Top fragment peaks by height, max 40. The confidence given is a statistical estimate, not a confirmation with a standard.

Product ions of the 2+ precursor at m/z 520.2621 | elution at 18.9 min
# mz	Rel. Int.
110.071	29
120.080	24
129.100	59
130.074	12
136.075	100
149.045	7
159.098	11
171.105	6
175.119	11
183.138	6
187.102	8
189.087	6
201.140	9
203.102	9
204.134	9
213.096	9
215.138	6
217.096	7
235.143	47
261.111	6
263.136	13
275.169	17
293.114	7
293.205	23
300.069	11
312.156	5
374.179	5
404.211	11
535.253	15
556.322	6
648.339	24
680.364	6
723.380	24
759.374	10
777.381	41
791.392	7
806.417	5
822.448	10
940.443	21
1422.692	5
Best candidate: VYELMEAGK
Posterior probability: 0.99
Alternatives: none
Elemental formula: C46H74N10O15S
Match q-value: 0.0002
Observed mass: 1038.510 Da
Residues the ladder does not order: G8-K9
Explained peaks: 136.075 -> immonium Y; 204.134 -> y2; 235.143 -> a2; 263.136 -> b2; 275.169 -> y3; 293.114 -> int YE; 404.211 -> y4; 535.253 -> y5; 648.339 -> y6; 759.374 -> y7-H2O; 777.381 -> y7; 940.443 -> y8

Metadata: The protease here was trypsin.